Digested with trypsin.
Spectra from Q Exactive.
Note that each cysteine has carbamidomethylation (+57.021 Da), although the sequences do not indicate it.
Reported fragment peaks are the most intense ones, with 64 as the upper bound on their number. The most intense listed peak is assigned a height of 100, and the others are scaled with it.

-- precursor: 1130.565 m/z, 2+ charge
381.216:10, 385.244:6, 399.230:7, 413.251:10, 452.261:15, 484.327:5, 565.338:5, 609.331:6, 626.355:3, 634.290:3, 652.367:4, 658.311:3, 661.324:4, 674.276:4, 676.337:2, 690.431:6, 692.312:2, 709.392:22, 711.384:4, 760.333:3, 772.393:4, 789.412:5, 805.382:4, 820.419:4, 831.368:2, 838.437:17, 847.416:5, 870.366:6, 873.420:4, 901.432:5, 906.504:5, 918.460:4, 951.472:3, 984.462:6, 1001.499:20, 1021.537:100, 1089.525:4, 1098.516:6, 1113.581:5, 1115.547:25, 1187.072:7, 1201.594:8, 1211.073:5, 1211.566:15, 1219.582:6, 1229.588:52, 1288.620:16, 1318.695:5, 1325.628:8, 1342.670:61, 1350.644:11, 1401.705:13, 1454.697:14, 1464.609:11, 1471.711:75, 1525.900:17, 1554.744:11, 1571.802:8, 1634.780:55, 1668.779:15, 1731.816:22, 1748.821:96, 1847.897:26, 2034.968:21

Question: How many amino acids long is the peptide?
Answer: A total of 20 residues.

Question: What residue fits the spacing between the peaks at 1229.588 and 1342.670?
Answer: The step is 113.082; leucine or isoleucine (L/I) has residue mass 113.084 and matches it.

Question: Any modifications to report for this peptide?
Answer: No reportable modification.

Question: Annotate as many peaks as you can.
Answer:
| m/z | ion |
|---|---|
| 381.22 | y3 |
| 565.34 | y5 |
| 652.37 | y6 |
| 709.39 | y7 |
| 838.44 | y8 |
| 1001.50 | y9 |
| 1115.55 | y10 |
| 1229.59 | y11 |
| 1342.67 | y12 |
| 1471.71 | y13 |
| 1634.78 | y14 |
| 1748.82 | y15 |
| 1847.90 | y16 |
| 626.36 | b6 |
| 789.41 | b7 |
| 918.46 | b8 |
| 820.42 | y8-H2O |
| 1098.52 | y10-NH3 |
| 1211.57 | y11-H2O |
| 1454.70 | y13-NH3 |
| 609.33 | b6-NH3 |
| 772.39 | b7-NH3 |
| 901.43 | b8-NH3 |

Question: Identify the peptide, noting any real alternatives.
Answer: LLGEVNYELNNYEGSIAAYK, confident

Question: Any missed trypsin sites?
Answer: Count: 0.

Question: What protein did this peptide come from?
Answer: Tetratricopeptide repeat (TPR)-like superfamily protein (At1g78915, F4IBX5), residues 247 to 266; the same sequence is also encoded elsewhere (other genes: 4).

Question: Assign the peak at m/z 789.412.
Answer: That's b7 at m/z 789.412, in other words the first 7 residues (LLGEVNY), charge 1+.

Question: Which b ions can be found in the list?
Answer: b6, b7 and b8.